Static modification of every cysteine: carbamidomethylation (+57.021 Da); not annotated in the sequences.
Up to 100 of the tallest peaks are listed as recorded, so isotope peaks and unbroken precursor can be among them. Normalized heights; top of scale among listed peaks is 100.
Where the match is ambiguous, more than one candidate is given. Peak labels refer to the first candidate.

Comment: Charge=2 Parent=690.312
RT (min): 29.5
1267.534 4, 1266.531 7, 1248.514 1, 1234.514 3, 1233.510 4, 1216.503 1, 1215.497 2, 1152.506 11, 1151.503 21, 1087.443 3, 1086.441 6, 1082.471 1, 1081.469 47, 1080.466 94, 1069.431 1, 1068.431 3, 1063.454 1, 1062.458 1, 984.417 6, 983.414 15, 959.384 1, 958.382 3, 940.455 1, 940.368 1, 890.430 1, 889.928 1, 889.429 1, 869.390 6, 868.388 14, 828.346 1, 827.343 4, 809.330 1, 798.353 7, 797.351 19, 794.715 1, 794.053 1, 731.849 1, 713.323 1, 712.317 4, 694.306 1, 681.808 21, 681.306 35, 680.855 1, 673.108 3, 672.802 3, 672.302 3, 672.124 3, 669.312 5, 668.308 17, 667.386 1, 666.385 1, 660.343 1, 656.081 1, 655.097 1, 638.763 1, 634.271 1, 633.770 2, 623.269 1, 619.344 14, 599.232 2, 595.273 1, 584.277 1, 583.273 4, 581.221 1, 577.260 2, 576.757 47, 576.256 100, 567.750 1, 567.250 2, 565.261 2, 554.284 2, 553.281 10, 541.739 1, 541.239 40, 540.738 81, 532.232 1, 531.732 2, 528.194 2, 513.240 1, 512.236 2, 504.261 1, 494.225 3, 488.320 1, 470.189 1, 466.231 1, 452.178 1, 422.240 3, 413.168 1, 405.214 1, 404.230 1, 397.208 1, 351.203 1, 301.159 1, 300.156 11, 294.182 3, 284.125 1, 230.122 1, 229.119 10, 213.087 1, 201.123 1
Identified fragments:
294.182: y2
422.240: y3
553.281: y4
668.308: y5
797.351: y6
868.388: y7
983.414: y8
1080.466: y9
540.738: y9^2+
1151.503: y10
576.256: y10^2+
1266.531: y11
633.770: y11^2+
229.119: b2
300.156: b3
397.208: b4
512.236: b5
583.273: b6
712.317: b7
827.343: b8
958.382: b9
1086.441: b10
1233.510: b11
404.230: y3-18
405.214: y3-17
1062.458: y9-18
531.732: y9-18^2+
567.250: y10-18^2+
1248.514: y11-18
494.225: b5-18
565.261: b6-18
694.306: b7-18
809.330: b8-18
940.368: b9-18
1068.431: b10-18
1215.497: b11-18
201.123: a2
681.306: prec-18^2+
213.087: internal PD
284.125: internal DAP
413.168: internal PDAE
528.194: internal PDAED
230.122: b2 isotope
301.159: b3 isotope
513.240: b5 isotope
532.232: y9-18^2+ isotope
541.239: y9^2+ isotope
541.739: y9^2+ 2nd isotope
554.284: y4 isotope
567.750: y10-18^2+ isotope
576.757: y10^2+ isotope
577.260: y10^2+ 2nd isotope
584.277: b6 isotope
634.271: y11^2+ isotope
669.312: y5 isotope
681.808: prec-18^2+ isotope
713.323: b7 isotope
798.353: y6 isotope
828.346: b8 isotope
869.390: y7 isotope
959.384: b9 isotope
984.417: y8 isotope
1063.454: y9-18 isotope
1069.431: b10-18 isotope
1081.469: y9 isotope
1082.471: y9 2nd isotope
1087.443: b10 isotope
1152.506: y10 isotope
1216.503: b11-18 isotope
1234.514: b11 isotope
1267.534: y11 isotope
Top candidate: IDAPDAEDMQFK (99%)
Matched intensity: 94%
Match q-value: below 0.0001

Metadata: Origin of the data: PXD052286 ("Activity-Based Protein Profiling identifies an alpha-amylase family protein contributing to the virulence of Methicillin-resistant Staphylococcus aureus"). The analysed material came from Staphylococcus aureus. Activity-based protein profiling was used to find active retaining glycosidases in methicillin-resistant Staphylococcus aureus as possible drug targets. Live USA300 JE2 cells were labelled with a cocktail of three biotinylated glycosidase probes or with DMSO vehicle, in three biological replicates, and the probe-bound proteins were enriched on streptavidin and identified by LC-MS/MS. Candidate enzymes were then tested by CRISPRi silencing for growth, biofilm formation and virulence. enzyme=trypsin. The instrument was LTQ Orbitrap, and the fragmentation method was CID.